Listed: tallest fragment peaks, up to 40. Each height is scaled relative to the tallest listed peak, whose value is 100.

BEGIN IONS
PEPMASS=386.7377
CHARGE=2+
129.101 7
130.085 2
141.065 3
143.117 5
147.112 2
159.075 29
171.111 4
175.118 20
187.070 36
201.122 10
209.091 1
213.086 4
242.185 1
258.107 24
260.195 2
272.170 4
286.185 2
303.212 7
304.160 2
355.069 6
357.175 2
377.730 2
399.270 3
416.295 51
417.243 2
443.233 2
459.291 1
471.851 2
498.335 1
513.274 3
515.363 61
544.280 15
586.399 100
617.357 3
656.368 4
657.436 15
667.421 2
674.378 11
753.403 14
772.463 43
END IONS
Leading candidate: DAAVLKR - 99%
Elemental formula: C33H61N11O10
Precursor error: +0.7 ppm
Intensity explained: 80%
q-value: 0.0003
Observed mass: 771.461 Da
Residues whose order the peaks leave open: none
Ions assigned: y5 at 586.40, y4 at 515.36, y3 at 416.30, parent at 772.46, b2 at 187.07, a2 at 159.08, b3 at 258.11, y1 at 175.12, y6 at 657.44, y2 at 303.21, int. AV-CO at 143.12, int. AV at 171.11, y3-NH3 at 399.27, b4 at 357.18, parent-H2O++ at 377.73, y2-NH3 at 286.19, int. LK at 242.19, y4-NH3 at 498.34

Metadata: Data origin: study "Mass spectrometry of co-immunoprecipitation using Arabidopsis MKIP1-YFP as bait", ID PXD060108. The sample under study is from Arabidopsis thaliana. The digest was prepared with trypsin. Which instrument? Q Exactive. The software merged each recognised isotope cluster into one peak at charge 1.